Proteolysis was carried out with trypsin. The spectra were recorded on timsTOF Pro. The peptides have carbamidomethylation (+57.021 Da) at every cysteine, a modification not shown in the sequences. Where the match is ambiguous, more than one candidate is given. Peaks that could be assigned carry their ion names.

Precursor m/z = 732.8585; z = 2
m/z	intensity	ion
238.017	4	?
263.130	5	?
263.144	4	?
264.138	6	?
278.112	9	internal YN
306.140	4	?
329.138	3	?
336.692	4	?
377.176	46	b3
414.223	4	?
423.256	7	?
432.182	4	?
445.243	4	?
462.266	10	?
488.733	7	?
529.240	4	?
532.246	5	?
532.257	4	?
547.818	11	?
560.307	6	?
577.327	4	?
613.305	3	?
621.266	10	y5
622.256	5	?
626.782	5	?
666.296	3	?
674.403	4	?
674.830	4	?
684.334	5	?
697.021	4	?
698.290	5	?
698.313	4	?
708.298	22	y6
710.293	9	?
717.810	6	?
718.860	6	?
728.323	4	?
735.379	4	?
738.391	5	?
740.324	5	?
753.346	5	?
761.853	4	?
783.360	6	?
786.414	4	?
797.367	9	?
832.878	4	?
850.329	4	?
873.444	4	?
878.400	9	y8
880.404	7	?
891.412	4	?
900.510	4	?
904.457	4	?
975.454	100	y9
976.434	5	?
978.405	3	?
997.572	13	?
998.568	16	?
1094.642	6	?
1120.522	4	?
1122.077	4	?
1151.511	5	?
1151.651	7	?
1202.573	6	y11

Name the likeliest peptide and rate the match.
VYNIPGISPDMMK
Confidence in the match: 0.99

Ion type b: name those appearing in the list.
b3.

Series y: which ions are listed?
y5, y6, y8, y9 and y11.

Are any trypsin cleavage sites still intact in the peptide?
Count: 0.

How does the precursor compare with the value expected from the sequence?
The expected m/z is 732.8649, making the error -8.7 ppm.